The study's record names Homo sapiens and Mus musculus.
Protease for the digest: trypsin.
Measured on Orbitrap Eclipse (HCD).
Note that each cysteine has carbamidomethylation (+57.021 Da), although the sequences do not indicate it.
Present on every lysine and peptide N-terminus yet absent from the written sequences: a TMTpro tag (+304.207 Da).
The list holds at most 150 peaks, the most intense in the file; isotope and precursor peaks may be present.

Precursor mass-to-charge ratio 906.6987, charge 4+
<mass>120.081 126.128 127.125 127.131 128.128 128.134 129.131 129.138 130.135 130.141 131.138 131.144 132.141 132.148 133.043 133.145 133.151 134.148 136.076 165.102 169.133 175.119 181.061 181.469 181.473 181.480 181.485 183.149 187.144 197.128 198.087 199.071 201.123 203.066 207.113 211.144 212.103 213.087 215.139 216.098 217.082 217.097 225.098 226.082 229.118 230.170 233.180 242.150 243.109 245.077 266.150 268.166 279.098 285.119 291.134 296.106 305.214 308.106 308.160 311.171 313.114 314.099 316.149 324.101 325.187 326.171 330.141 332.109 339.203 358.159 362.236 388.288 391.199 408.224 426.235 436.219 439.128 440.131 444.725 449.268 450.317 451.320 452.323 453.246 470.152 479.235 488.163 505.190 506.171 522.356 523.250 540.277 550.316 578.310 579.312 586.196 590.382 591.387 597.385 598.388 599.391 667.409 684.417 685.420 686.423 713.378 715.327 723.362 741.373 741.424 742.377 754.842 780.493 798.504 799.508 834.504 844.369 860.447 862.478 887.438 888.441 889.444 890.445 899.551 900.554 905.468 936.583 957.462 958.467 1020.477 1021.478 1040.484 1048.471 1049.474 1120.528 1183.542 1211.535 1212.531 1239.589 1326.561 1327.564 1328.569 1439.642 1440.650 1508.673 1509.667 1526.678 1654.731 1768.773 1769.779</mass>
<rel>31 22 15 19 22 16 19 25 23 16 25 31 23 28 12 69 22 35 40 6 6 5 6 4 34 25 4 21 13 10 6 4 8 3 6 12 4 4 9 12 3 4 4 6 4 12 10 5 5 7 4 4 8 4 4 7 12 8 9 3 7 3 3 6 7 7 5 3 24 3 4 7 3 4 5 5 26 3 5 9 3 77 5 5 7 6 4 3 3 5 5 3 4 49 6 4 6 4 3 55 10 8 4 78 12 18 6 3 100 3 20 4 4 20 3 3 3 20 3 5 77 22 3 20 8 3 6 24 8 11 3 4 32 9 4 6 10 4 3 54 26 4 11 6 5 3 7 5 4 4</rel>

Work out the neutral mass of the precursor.
It is 3622.766 Da, since (m/z − 1.00728) × 4 gives that value.

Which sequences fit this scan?
GSEYFCYDLSQNPIQSSSDEITLSFK (prob. 99%)

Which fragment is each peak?
imm F 120.081 | tag reporter 126.128 | tag reporter 127.125 | tag reporter 127.131 | tag reporter 128.128 | tag reporter 128.134 | tag reporter 129.131 | tag reporter 129.138 | tag reporter 130.135 | tag reporter 130.141 | tag reporter 131.138 | tag reporter 131.144 | tag reporter 132.141 | tag reporter 132.148 | imm C(cam) 133.043 | tag reporter 133.145 | tag reporter 133.151 | tag reporter 134.148 | imm Y 136.076 | int(PI-CO) 183.149 | int(IT-CO) 187.144 | int(IT-H2O) 197.128 | int(SQ-H2O) 198.087 | int(SE-H2O) 199.071 | int(LS) 201.123 | int(SD) 203.066 | int(PI) 211.144 | int(NP) 212.103 | int(IT) 215.139 | int(SQ) 216.098 | int(SE) 217.082 | int(DL) 229.118 | int(IQ) 242.150 | int(QN) 243.109 | int(DE) 245.077 | int(YD) 279.098 | int(CY-CO) 296.106 | intact tag 305.214 | int(FC) 308.106 | int(SDE-H2O) 314.099 | int(DLS) 316.149 | int(CY) 324.101 | int(NPI) 325.187 | int(SQN) 330.141 | int(SDE) 332.109 | int(PIQ) 339.203 | int(DEI) 358.159 | b1+ 362.236 | int(PIQS) 426.235 | int(CYD) 439.128 | int(CYD) 13C 440.131 | b2+ 449.268 | y1+ 451.320 | y1+ 13C 452.323 | int(QNPI) 453.246 | a3+ 550.316 | b3+ 578.310 | b3+ 13C 579.312 | int(FCYD) 586.196 | y2+ 598.388 | y2+ 13C 599.391 | y3-H2O+ 667.409 | y3+ 685.420 | y3+ 13C 686.423 | a4+ 713.378 | b4-H2O+ 723.362 | b4+ 741.373 | b4+ 13C 742.377 | y4-H2O+ 780.493 | y4+ 798.504 | y4+ 13C 799.508 | a5+ 860.447 | b5+ 888.441 | b5+ 13C 889.444 | b5+ 13C2 890.445 | y5+ 899.551 | y5+ 13C 900.554 | a6+ 1020.477 | a6+ 13C 1021.478 | b6+ 1048.471 | b6+ 13C 1049.474 | a7+ 1183.542 | b7+ 1211.535 | b7+ 13C 1212.531 | b8+ 1326.561 | b8+ 13C 1327.564 | b8+ 13C2 1328.569 | b9+ 1439.642 | b9+ 13C 1440.650 | b10-H2O+ 1508.673 | b10-H2O+ 13C 1509.667 | b10+ 1526.678 | b11+ 1654.731 | b12+ 1768.773 | b12+ 13C 1769.779

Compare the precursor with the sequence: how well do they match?
Referenced to the computed m/z of 906.6981, the error is +0.6 ppm.

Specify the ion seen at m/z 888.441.
That peak, m/z 888.441, is b5+: the first 5 residues (GSEYF), charge 1+.

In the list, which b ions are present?
b1, b2, b3, b4, b5, b6, b7, b8, b9, b10, b11 and b12.

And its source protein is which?
Neurexin-1 (NRXN1, Q9ULB1, Homo sapiens), residues 288 to 313; it is shared, with other genes numbering 1.